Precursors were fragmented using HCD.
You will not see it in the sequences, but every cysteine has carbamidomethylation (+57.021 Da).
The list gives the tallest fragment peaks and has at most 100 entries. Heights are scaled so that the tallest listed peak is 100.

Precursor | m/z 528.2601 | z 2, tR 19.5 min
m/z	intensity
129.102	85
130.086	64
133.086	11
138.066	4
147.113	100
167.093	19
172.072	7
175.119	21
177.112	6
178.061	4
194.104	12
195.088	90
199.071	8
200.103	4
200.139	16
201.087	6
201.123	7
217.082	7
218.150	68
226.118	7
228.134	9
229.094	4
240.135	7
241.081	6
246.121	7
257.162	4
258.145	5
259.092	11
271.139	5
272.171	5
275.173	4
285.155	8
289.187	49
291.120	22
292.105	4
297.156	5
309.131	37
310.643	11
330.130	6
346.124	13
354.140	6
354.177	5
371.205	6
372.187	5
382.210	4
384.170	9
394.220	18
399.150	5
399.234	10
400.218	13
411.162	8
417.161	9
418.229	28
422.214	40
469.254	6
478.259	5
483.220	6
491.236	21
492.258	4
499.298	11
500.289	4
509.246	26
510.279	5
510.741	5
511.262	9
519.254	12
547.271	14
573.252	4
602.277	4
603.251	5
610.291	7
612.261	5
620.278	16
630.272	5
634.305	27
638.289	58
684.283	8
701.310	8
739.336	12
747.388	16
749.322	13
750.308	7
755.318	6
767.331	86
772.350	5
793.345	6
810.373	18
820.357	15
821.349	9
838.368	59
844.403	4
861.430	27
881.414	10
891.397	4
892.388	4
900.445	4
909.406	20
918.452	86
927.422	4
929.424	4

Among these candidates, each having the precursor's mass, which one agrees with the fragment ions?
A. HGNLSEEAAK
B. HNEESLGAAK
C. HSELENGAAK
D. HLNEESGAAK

A.

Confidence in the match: 99%
Peak labels: {"129.102": "y1-H2O", "130.086": "y1-NH3", "147.113": "y1", "167.093": "a2", "172.072": "internal GN", "195.088": "b2", "199.071": "internal SE-H2O", "200.139": "y2-H2O", "201.087": "internal EA", "201.123": "y2-NH3", "217.082": "internal SE", "218.150": "y2", "228.134": "internal NL", "241.081": "internal EE-H2O", "246.121": "b5-H2O²⁺", "259.092": "internal EE", "285.155": "internal GNL", "289.187": "y3", "291.120": "b3-H2O", "292.105": "b3-NH3", "309.131": "b3", "310.643": "b6-H2O²⁺", "330.130": "internal EEA", "346.124": "internal SEE", "372.187": "internal GNLS", "384.170": "b7²⁺", "394.220": "a4", "400.218": "y4-H2O", "417.161": "internal SEEA", "418.229": "y4", "422.214": "b4", "491.236": "b5-H2O", "509.246": "b5", "519.254": "precursor-H2O²⁺", "547.271": "y5", "610.291": "a6", "620.278": "b6-H2O", "634.305": "y6", "638.289": "b6", "739.336": "a7", "747.388": "y7", "749.322": "b7-H2O", "750.308": "b7-NH3", "767.331": "b7", "810.373": "a8", "820.357": "b8-H2O", "821.349": "b8-NH3", "838.368": "b8", "844.403": "y8-NH3", "861.430": "y8", "881.414": "a9", "891.397": "b9-H2O", "892.388": "b9-NH3", "900.445": "y9-H2O", "909.406": "b9", "918.452": "y9"}